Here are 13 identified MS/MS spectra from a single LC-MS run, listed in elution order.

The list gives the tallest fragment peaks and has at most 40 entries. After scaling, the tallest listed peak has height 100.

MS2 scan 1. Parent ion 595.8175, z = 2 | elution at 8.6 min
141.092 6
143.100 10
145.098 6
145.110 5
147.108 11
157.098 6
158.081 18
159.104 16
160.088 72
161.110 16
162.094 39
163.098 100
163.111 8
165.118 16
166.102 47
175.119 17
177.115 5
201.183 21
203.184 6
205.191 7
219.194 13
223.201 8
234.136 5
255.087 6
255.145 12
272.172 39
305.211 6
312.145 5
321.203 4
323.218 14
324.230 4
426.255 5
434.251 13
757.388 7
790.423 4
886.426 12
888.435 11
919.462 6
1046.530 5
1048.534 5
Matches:
#1 (+304.21)-EVQEEPR, probability 0.99
Neutral mass: 1189.620 Da
Fragment matches: {"175.119": "y1", "272.172": "y2", "757.388": "y6", "434.251": "b1", "790.423": "b4", "919.462": "b5", "255.145": "y2-NH3", "305.211": "intact tag"}

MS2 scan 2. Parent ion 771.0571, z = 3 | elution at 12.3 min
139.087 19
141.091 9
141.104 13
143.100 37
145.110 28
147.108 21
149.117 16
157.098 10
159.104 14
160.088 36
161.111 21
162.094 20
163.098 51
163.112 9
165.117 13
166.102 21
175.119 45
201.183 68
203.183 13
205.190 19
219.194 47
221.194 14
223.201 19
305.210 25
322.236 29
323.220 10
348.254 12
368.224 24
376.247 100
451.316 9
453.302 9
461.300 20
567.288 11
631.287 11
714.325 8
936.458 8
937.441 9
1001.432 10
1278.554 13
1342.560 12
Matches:
#1 (+304.21)-APK(+304.21)PEDASEM(+15.99)PPM(+15.99)DR, probability 0.90
Neutral mass: 2310.149 Da
Fragment matches: {"175.119": "y1", "631.287": "y5", "376.247": "b1", "453.302": "b3^2", "567.288": "y5-CH4SO", "714.325": "y6-CH4SO", "1001.432": "y9-CH4SO", "1342.560": "y12-CH4SO", "348.254": "a1"}

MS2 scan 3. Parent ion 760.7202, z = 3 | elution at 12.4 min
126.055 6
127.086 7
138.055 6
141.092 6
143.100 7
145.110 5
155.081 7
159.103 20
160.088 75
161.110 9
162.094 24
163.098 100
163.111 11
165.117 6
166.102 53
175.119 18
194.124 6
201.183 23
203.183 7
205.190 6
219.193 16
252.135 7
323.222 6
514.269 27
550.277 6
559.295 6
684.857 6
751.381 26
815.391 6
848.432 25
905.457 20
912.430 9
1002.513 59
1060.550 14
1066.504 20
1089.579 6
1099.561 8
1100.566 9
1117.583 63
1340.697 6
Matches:
#1 (+304.21)-VREEGQGGPPGPPGM(+15.99)PAGNR, probability 0.90
Neutral mass: 2279.139 Da
Fragment matches: {"175.119": "y1", "514.269": "y5", "912.430": "y9", "1066.504": "y11", "1117.583": "b8", "559.295": "b8^2", "684.857": "b11^2", "751.381": "y8-CH4SO", "848.432": "y9-CH4SO", "905.457": "y10-CH4SO", "1099.561": "y12-CH4SO", "1100.566": "b8-NH3", "252.135": "int GPP"}

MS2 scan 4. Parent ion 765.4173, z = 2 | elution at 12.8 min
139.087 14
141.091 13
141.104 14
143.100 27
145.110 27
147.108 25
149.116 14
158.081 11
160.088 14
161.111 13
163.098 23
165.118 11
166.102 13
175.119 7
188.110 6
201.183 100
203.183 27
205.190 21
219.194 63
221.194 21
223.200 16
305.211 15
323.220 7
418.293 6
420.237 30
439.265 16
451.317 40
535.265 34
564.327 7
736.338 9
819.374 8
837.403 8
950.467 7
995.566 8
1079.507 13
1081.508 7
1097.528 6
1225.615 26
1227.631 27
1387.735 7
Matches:
#1 (+304.21)-DDSNTLEK(+304.21), probability 0.99
Neutral mass: 1528.820 Da
Fragment matches: {"451.317": "y1", "995.566": "y6", "420.237": "b1", "535.265": "b2", "736.338": "b4", "950.467": "b6", "1079.507": "b7", "819.374": "b5-H2O", "305.211": "intact tag"}

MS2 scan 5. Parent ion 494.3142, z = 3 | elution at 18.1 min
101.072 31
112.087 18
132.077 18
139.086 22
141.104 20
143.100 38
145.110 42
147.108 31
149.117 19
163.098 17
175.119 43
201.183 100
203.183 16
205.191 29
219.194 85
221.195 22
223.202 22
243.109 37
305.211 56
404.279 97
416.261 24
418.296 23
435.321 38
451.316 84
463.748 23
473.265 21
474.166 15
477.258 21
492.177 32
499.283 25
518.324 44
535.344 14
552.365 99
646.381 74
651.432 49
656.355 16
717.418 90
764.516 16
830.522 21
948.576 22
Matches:
#1 (+304.21)-VNQALVTK(+304.21), probability 0.99
Neutral mass: 1479.921 Da
Fragment matches: {"451.316": "y1", "552.365": "y2", "651.432": "y3", "764.516": "y4", "404.279": "b1", "518.324": "b2", "646.381": "b3", "717.418": "b4", "101.072": "imm. Q", "305.211": "intact tag"}

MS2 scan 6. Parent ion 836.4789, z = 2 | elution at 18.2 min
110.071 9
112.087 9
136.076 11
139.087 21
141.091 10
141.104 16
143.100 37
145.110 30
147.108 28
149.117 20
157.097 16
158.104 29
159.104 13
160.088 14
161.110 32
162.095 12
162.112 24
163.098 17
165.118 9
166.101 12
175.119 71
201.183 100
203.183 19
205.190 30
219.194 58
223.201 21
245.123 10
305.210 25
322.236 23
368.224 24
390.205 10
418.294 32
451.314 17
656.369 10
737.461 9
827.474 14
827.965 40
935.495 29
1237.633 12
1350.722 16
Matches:
#1 (+304.21)-LYRPGSVAYVSR, probability 0.90
Neutral mass: 1670.943 Da
Fragment matches: {"175.119": "y1", "935.495": "y9", "418.294": "b1", "737.461": "b3", "656.369": "b9^2", "245.123": "y2-NH3", "1237.633": "y11-NH3", "827.474": "p-H2O^2", "827.965": "p-NH3^2", "112.087": "imm. R-NH3", "136.076": "imm. Y", "305.210": "intact tag"}

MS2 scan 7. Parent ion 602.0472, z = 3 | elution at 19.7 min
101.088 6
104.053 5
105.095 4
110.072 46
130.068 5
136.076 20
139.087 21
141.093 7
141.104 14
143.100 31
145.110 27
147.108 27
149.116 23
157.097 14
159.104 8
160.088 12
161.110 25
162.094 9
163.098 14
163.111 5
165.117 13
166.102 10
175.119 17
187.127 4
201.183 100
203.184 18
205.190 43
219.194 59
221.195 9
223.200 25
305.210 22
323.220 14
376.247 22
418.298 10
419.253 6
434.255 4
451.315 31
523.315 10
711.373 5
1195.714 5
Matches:
#1 (+304.21)-AFMGPLK(+304.21)K(+304.21), probability 0.90
Neutral mass: 1803.120 Da
Fragment matches: {"451.315": "y1", "376.247": "b1", "523.315": "b2", "711.373": "b4", "104.053": "imm. M", "305.210": "intact tag"}

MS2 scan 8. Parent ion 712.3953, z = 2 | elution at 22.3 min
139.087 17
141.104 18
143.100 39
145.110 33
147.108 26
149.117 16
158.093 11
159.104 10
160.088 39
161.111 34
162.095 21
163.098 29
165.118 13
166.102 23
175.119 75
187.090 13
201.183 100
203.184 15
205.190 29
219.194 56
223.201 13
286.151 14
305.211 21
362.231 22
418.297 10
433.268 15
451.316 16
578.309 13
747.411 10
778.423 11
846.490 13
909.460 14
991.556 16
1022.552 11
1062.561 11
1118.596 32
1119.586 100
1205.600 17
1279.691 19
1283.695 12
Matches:
#1 (+304.21)-GSEVTMLVQR, probability 0.99
Neutral mass: 1422.776 Da
Fragment matches: {"175.119": "y1", "747.411": "y6", "846.490": "y7", "1062.561": "y9", "362.231": "b1", "578.309": "b3", "778.423": "b5", "909.460": "b6", "1022.552": "b7", "158.093": "y1-NH3", "286.151": "y2-NH3", "305.211": "intact tag"}

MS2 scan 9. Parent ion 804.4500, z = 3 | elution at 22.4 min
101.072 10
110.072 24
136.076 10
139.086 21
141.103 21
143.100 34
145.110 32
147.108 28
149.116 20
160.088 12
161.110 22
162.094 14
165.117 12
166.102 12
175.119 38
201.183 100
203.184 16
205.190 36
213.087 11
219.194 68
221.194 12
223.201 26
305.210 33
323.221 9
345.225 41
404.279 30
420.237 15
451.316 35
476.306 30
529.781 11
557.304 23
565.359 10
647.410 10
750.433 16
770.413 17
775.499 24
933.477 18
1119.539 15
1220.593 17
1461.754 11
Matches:
#1 (+304.21)-VK(+304.21)NQLTGEYGGVPDVAR, probability 0.99
Neutral mass: 2410.328 Da
Fragment matches: {"175.119": "y1", "345.225": "y3", "557.304": "y5", "770.413": "y8", "933.477": "y9", "1119.539": "y11", "1220.593": "y12", "404.279": "b1", "101.072": "imm. Q", "136.076": "imm. Y", "305.210": "intact tag"}

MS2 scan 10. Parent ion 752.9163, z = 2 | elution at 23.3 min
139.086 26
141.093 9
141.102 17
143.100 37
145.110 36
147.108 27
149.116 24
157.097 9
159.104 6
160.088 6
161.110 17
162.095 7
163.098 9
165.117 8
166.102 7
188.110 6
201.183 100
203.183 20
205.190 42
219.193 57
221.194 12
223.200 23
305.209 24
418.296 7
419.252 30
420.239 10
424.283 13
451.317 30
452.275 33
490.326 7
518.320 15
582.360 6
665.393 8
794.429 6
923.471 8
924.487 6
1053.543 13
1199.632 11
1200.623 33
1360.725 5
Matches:
#1 (+304.21)-NVFEEMK(+304.21), probability 0.90
Neutral mass: 1503.818 Da
Fragment matches: {"451.317": "y1", "582.360": "y2", "419.252": "b1", "518.320": "b2", "665.393": "b3", "794.429": "b4", "923.471": "b5", "490.326": "a2", "305.209": "intact tag"}

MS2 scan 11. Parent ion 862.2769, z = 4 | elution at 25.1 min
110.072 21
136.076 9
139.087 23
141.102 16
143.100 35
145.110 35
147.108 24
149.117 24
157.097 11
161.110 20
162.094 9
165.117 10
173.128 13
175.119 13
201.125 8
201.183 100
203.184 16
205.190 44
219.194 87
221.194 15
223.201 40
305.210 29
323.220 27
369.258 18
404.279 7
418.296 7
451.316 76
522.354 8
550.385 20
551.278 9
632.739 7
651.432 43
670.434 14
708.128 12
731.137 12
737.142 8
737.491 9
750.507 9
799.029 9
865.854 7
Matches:
#1 (+304.21)-K(+304.21)IGGVTK(+304.21)PTTIISVDGDTVTVK(+304.21), probability 0.99
Neutral mass: 3445.078 Da
Fragment matches: {"451.316": "y1", "550.385": "y2", "651.432": "y3", "750.507": "y4", "369.258": "b1^2", "799.029": "b7^2", "632.739": "b10^3", "670.434": "b11^3", "708.128": "b12^3", "737.142": "b13^3", "865.854": "b17^3", "305.210": "intact tag"}

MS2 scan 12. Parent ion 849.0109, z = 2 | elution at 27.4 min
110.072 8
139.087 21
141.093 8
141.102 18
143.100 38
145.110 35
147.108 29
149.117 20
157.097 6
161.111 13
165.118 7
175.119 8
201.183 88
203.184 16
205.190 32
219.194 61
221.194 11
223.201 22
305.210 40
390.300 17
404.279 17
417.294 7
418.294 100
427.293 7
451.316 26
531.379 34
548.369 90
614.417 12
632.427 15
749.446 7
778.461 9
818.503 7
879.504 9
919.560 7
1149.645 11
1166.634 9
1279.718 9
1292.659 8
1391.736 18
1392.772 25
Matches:
#1 (+304.21)-IITWTTEPK(+304.21), probability 0.99
Neutral mass: 1696.007 Da
Fragment matches: {"451.316": "y1", "548.369": "y2", "778.461": "y4", "879.504": "y5", "1166.634": "y7", "1279.718": "y8", "418.294": "b1", "531.379": "b2", "632.427": "b3", "818.503": "b4", "919.560": "b5", "1149.645": "b7", "614.417": "b3-H2O", "390.300": "a1", "305.210": "intact tag"}

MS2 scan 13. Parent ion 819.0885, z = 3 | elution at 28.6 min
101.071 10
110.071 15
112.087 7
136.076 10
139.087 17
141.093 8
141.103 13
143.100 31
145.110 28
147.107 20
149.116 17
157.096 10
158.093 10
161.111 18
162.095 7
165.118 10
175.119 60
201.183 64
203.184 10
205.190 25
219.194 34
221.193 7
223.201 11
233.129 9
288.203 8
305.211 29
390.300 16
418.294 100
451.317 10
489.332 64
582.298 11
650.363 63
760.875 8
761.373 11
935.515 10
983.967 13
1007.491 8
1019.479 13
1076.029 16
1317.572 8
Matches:
#1 (+304.21)-LAPYADEIDRQNDFSQLR, probability 0.90
Neutral mass: 2454.244 Da
Fragment matches: {"175.119": "y1", "288.203": "y2", "650.363": "y5", "1007.491": "y8", "582.298": "y9^2", "760.875": "y12^2", "983.967": "y16^2", "1019.479": "y17^2", "418.294": "b1", "489.332": "b2", "935.515": "b6", "158.093": "y1-NH3", "390.300": "a1", "101.071": "imm. Q", "112.087": "imm. R-NH3", "136.076": "imm. Y", "305.211": "intact tag", "761.373": "y12^2+i"}

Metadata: The specimen is from Acanthochromis polyacanthus. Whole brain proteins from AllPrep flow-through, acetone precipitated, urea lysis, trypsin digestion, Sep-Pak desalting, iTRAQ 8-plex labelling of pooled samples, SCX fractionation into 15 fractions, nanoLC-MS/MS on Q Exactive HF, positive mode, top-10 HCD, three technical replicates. Digestion protease: trypsin. The measurements were made on Q Exactive HF.